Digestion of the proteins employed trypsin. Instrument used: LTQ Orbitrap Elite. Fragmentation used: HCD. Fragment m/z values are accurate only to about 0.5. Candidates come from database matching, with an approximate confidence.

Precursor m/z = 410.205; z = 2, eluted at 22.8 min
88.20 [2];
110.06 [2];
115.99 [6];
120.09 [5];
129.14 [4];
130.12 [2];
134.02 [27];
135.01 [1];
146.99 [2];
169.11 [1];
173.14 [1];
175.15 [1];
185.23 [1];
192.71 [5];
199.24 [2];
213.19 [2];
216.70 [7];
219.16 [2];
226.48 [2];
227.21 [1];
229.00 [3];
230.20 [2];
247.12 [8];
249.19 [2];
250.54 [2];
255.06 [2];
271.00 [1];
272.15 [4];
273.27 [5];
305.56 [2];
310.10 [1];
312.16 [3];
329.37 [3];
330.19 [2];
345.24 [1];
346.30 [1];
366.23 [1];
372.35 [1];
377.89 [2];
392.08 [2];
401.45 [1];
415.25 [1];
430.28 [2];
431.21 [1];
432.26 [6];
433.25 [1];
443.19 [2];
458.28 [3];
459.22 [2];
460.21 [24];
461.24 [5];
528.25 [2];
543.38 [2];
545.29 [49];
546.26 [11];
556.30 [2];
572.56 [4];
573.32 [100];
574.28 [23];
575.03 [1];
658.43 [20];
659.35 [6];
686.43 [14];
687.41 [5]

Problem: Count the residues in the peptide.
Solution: The peptide is 7 residues long.

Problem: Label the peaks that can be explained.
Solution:
134.02 y1
247.12 y2
272.15 b2
460.21 b4
573.32 b5
686.43 b6
115.99 y1-H2O
312.16 b3-NH3
443.19 b4-NH3
88.20 a1
432.26 a4
545.29 a5
658.43 a6
461.24 b4 M+1
574.28 b5 M+1

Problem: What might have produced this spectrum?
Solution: DRGMLID (98%)

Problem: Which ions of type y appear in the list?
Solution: y1 and y2.

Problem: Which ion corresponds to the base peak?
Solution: m/z 573.32 is assigned as b5, that is, the first 5 residues (DRGML), charge 1+.